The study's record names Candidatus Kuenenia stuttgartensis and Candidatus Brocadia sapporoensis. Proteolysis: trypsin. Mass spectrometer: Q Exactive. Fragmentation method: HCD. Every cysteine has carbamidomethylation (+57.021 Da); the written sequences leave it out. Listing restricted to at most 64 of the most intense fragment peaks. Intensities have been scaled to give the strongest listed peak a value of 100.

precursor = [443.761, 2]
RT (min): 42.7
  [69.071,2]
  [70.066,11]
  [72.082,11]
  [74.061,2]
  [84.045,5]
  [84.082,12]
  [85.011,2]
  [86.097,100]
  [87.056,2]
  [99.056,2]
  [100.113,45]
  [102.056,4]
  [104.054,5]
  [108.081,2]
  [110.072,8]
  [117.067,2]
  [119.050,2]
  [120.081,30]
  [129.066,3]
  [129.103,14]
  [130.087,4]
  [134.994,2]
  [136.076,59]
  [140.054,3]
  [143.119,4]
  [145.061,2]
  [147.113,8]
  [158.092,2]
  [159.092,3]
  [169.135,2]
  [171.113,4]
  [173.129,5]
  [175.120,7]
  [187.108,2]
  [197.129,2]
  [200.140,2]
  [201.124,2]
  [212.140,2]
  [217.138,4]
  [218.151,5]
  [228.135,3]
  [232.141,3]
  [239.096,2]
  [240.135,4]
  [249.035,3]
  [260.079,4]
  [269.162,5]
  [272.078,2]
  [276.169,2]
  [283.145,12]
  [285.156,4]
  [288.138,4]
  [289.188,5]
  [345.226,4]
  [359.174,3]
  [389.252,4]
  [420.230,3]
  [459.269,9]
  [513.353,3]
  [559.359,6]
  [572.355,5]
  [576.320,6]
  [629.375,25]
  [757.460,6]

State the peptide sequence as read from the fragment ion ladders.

For the precursor at m/z 443.761 in charge state 2+, the neutral mass is 885.507 Da.

y ions in order from the C-terminus, measured from water plus a proton (19.018):
y1 175.120: +156.102 = R
y2 232.141: +57.021 = G
y3 345.226: +113.085 = L/I
y4 459.269: +114.043 = N
y5 572.355: +113.086 = L/I
y6 629.375: +57.020 = G
From the end of the y ladder to the whole peptide (MH+): 257.14 = perhaps E + K, or R + T (order unknown)

Reading, N- to C-terminus: [257.14]GLNLGR (unresolved stretches are given as masses). Mass does not tell L from I, so L stands for either.

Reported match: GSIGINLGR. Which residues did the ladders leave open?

- GSI: calculated 257.138, observed 257.14
Calculated mass 885.503 Da; observed 885.507 Da.

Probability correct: 99%
Ions assigned:
ion	m/z
y1	175.120
y2	232.141
y3	345.226
y4	459.269
y5	572.355
y6	629.375
b2	145.061
y1-NH3	158.092
b3-H2O	240.135
a2	117.067
GIN internal	285.156
immonium L/I	86.097
immonium N	87.056